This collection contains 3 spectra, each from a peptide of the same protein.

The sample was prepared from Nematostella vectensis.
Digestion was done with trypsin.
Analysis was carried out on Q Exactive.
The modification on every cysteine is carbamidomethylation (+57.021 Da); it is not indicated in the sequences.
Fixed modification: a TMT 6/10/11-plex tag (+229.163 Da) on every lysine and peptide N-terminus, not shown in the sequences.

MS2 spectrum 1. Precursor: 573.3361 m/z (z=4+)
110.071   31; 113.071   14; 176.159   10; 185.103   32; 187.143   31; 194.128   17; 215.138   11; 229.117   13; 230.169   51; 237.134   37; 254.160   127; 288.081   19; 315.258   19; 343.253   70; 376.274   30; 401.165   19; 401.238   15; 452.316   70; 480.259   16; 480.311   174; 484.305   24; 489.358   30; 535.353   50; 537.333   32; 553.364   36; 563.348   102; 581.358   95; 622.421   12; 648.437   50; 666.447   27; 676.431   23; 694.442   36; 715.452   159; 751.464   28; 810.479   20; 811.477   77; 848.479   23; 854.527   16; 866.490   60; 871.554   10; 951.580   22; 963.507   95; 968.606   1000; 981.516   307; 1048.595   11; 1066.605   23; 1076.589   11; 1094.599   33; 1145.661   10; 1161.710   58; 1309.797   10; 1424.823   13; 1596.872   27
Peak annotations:
376.274  y1
489.358  y2
715.452  y4
871.554  y5
968.606  y6
1309.797  y9
1424.823  y10
1596.872  y12
343.253  b1
480.311  b2
581.358  b3
694.442  b4
751.464  b5
866.490  b6
981.516  b7
1094.599  b8
854.527  y5-NH3
951.580  y6-NH3
1066.605  y7-NH3
563.348  b3-H2O
676.431  b4-H2O
848.479  b6-H2O
963.507  b7-H2O
1076.589  b8-H2O
315.258  a1
452.316  a2
553.364  a3
666.447  a4
1145.661  p^2+
187.143  internal-TL-CO
215.138  internal-TL
229.117  internal-DL
254.160  internal-PR
288.081  internal-GDD
401.165  internal-LGDD
110.071  imm H
230.169  whole tag
Shortlist:
  LHTLGDDLLDPRPEIK	confident

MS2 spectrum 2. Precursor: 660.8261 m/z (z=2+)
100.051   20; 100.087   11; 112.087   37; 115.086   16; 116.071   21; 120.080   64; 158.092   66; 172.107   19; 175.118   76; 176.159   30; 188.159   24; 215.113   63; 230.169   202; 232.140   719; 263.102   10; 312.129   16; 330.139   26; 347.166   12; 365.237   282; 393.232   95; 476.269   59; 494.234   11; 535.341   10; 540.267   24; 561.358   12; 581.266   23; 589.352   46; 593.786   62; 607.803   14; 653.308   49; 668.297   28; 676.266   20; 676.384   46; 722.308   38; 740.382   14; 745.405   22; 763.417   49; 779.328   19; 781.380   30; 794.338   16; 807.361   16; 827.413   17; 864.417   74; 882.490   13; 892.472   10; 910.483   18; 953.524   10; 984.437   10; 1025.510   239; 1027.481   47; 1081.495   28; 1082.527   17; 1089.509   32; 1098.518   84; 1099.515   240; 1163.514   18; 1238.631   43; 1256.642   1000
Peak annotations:
175.118  y1
232.140  y2
347.166  y3
494.234  y4
581.266  y5
668.297  y6
781.380  y7
393.232  b1
540.267  b2
740.382  b4
827.413  b5
1089.509  b7
158.092  y1-NH3
215.113  y2-NH3
330.139  y3-NH3
864.417  y8-CH4SO
476.269  b2-CH4SO
589.352  b3-CH4SO
676.384  b4-CH4SO
763.417  b5-CH4SO
910.483  b6-CH4SO
1025.510  b7-CH4SO
1082.527  b8-CH4SO
365.237  a1
112.087  imm R-NH3
120.080  imm F
230.169  whole tag
Shortlist:
  YM[Oxidation]LSSFDGR	confident

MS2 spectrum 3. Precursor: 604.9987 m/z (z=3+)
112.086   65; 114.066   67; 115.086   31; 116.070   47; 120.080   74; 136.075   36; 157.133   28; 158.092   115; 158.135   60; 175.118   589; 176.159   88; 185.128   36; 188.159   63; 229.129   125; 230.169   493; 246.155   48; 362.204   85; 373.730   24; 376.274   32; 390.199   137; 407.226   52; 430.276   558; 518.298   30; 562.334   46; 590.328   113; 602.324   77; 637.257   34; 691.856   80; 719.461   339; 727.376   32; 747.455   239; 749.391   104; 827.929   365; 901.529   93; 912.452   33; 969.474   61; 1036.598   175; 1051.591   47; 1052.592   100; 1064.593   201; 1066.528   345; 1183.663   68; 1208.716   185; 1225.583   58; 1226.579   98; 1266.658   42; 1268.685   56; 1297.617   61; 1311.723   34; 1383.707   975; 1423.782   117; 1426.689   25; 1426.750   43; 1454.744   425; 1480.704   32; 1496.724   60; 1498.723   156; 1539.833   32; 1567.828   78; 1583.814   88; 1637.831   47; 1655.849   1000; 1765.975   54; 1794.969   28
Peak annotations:
175.118  y1
246.155  y2
430.276  y4
602.324  y6
749.391  y7
912.452  y8
969.474  y9
1066.528  y10
1423.782  y11
390.199  b1
747.455  b2
901.529  b4
1064.593  b5
1268.685  b7
1383.707  b8
1454.744  b9
1567.828  b10
158.092  y1-NH3
229.129  y2-NH3
362.204  a1
719.461  a2
1036.598  a5
1426.750  a9
1539.833  a10
157.133  internal-AI-CO
185.128  internal-AI
637.257  internal-PGYFGD
112.086  imm R-NH3
120.080  imm F
136.075  imm Y
230.169  whole tag
Shortlist:
  CKPGYFGDAIAR	confident

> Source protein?
Laminin subunit beta-1 (NEMVEDRAFT_v1g187372, A7S9X8).